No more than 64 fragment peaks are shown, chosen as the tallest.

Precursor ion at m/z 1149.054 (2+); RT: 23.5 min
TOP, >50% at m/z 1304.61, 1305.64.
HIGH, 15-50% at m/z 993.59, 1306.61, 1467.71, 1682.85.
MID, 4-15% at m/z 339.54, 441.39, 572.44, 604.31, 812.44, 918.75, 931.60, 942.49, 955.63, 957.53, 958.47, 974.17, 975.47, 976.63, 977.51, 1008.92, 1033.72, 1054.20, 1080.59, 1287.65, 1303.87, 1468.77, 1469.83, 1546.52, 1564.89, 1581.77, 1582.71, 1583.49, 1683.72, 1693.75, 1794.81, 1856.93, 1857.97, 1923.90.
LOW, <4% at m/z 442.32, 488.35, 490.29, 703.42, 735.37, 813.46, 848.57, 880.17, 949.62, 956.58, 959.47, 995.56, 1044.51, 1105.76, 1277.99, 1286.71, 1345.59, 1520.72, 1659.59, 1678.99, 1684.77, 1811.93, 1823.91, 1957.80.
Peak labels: 441.39 y4 | 604.31 y5 | 918.75 y8 | 1033.72 y9 | 1304.61 y12 | 1467.71 y13 | 1581.77 y14 | 1682.85 y15 | 1923.90 y17 | 1105.76 y20++ | 993.59 b9 | 1693.75 b16 | 1856.93 b17 | 1957.80 b18 | 1286.71 y12-H2O | 1287.65 y12-NH3 | 1564.89 y14-NH3 | 812.44 b8-H2O | 975.47 b9-H2O | 976.63 b9-NH3 | 442.32 y4 13C | 977.51 b9-NH3 13C | 1305.64 y12 13C | 1468.77 y13 13C | 1582.71 y14 13C | 1683.72 y15 13C | 1857.97 b17 13C
Suggested sequence: SSAQLQTNYPSSDNSLYTNAK(+8) 99%
PTMs: a heavy SILAC label on K21 | Molecular formula: C90[13C]6H149N25[15N]2O38 | Intensity explained: 69% | From protein: Protein max (Max, P28574) | Taxon: Mus musculus | Precursor neutral mass: 2296.093 Da | Stretches of unproven order: S2-Q4, L5-Q6, P10-S12, N14-L16, N19-K21

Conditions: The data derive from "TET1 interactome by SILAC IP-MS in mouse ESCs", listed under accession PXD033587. Sample species: Mus musculus. Conditions of this sample: material: embryonic stem cells; silac mix: empty vector IP (light) vs Tet1 FLAG IP (heavy). The digestion used trypsin. The peptide ions were fragmented by CID; the mass spectrometer was LTQ Orbitrap Velos. MS2 resolution: low (0.5 m/z tolerance).